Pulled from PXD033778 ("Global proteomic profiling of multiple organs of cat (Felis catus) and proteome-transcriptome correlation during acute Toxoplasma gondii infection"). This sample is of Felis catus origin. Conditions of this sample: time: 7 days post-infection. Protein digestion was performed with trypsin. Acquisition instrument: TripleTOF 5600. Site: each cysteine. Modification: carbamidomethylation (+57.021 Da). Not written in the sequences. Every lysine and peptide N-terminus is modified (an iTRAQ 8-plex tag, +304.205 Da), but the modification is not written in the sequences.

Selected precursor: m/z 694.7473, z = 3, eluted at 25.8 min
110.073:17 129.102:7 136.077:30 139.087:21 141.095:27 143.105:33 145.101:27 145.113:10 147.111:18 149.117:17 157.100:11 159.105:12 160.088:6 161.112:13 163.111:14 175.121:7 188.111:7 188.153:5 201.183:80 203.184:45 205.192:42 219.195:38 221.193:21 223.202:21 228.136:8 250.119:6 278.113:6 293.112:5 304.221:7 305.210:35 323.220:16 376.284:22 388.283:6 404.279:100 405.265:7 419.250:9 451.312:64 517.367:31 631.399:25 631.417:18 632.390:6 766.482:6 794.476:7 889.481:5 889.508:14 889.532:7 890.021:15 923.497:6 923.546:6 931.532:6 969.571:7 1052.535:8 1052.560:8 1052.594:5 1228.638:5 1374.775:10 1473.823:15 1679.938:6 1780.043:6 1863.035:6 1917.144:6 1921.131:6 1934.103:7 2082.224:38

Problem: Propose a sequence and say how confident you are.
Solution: VINYEEFKK
Confidence: 99%

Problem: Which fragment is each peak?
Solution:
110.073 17 unassigned
129.102 7 unassigned
136.077 30 Y immonium
139.087 21 unassigned
141.095 27 unassigned
143.105 33 unassigned
145.101 27 unassigned
145.113 10 unassigned
147.111 18 unassigned
149.117 17 unassigned
157.100 11 unassigned
159.105 12 unassigned
160.088 6 unassigned
161.112 13 unassigned
163.111 14 unassigned
175.121 7 unassigned
188.111 7 unassigned
188.153 5 unassigned
201.183 80 unassigned
203.184 45 unassigned
205.192 42 unassigned
219.195 38 unassigned
221.193 21 unassigned
223.202 21 unassigned
228.136 8 unassigned
250.119 6 unassigned
278.113 6 unassigned
293.112 5 unassigned
304.221 7 unassigned
305.210 35 unassigned
323.220 16 unassigned
376.284 22 a1
388.283 6 unassigned
404.279 100 b1
405.265 7 unassigned
419.250 9 unassigned
451.312 64 y1
517.367 31 b2
631.399 25 unassigned
631.417 18 b3
632.390 6 unassigned
766.482 6 a4
794.476 7 b4
889.481 5 unassigned
889.508 14 unassigned
889.532 7 unassigned
890.021 15 unassigned
923.497 6 b5
923.546 6 unassigned
931.532 6 unassigned
969.571 7 unassigned
1052.535 8 unassigned
1052.560 8 b6
1052.594 5 unassigned
1228.638 5 unassigned
1374.775 10 unassigned
1473.823 15 unassigned
1679.938 6 unassigned
1780.043 6 unassigned
1863.035 6 unassigned
1917.144 6 unassigned
1921.131 6 unassigned
1934.103 7 unassigned
2082.224 38 unassigned

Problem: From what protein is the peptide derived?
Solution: Tubulin polymerization-promoting protein family member 3 (TPPP3, A0ABI7W862), residues 69 to 77.

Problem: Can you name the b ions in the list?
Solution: b1, b2, b3, b4, b5 and b6.